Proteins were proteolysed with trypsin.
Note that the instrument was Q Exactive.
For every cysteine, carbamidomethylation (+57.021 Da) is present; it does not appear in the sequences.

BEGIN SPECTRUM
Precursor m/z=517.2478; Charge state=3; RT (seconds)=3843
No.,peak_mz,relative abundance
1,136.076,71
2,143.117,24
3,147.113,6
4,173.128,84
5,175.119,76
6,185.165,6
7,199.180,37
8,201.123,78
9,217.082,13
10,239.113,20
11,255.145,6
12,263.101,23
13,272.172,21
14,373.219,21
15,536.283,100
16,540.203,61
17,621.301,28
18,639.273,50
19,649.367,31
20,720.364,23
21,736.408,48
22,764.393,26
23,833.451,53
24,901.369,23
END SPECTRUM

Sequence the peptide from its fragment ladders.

The precursor ion (m/z 517.2478, charge 3+) has a neutral mass of 1548.722 Da.

Reading the y ions from the C-terminus, with water plus a proton (19.018) as the start:
y1 175.119: +156.101 = R
y2 272.172: +97.053 = P
y3 373.219: +101.047 = T
y4 536.283: +163.064 = Y
y5 649.367: +113.084 = L/I
y6 764.393: +115.026 = D
Gap from the last y ion to MH+: 785.34 = an unassigned stretch

b fragments, read from the N-terminus, starting with one proton (1.007):
b2 239.113: +238.106 = perhaps H + T (order unknown)
b ion 540.203: +301.090 = perhaps D + W (order unknown)
b ion 639.273: +99.070 = V
b ion 901.369: +262.096 = perhaps D + F, or M + M (order unknown)

Given the precursor mass, the b ion at 639.273 and the y ion at 764.393 break bonds that are 147.07 apart: F

Partial sequence: (238.106 Da)(301.090 Da)VFDLYTPR. Mass does not tell L from I, so L stands for either.

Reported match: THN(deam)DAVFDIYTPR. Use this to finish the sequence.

238.106: TH, 238.107 by calculation
301.090: N(deam)DA, 301.091 by calculation
The peptide's calculated mass is 1548.721 Da.

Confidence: very likely
Annotation: 136.076: immonium Y, 175.119: y1, 239.113: b2, 255.145: y2-NH3, 263.101: FD internal, 272.172: y2, 373.219: y3, 536.283: y4, 540.203: b5, 639.273: b6, 649.367: y5, 764.393: y6, 901.369: b8